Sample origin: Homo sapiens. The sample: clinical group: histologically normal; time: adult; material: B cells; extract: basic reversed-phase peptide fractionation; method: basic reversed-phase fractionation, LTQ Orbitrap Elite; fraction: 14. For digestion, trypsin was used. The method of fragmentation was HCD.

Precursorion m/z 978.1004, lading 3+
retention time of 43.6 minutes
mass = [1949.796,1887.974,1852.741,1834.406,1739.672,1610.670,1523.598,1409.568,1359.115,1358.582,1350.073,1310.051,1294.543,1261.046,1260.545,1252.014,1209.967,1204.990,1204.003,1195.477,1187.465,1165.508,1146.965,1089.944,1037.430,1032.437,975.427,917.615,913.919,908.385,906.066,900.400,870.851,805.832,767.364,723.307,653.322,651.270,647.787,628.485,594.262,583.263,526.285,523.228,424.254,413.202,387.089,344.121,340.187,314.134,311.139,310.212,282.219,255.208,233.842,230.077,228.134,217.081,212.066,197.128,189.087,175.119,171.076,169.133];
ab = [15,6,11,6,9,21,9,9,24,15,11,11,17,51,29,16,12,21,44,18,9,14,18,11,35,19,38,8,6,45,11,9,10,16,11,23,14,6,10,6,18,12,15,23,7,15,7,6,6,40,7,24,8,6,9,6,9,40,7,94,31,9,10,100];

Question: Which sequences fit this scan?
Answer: SEPVINNDNPLESNDEKEGQEATC[Carbamidomethyl]SR
Est. probability: 99%

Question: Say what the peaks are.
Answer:
175.119	y1
523.228	y4
594.262	y5
723.307	y6
908.385	y8
1037.430	y9
583.263	y10^2
647.787	y11^2
1610.670	y14
805.832	y14^2
975.427	y17^2
1032.437	y18^2
1204.003	y21^2
1260.545	y22^2
906.066	y24^3
217.081	b2
314.134	b3
413.202	b4
526.285	b5
1195.477	y21-NH3^2
189.087	a2
169.133	int PV-CO
197.128	int PV
228.134	int IN
230.077	int ND
310.212	int PVI
340.187	int PLE
344.121	int NND
424.254	int PVIN
653.322	int PVINND
1261.046	y22^2+i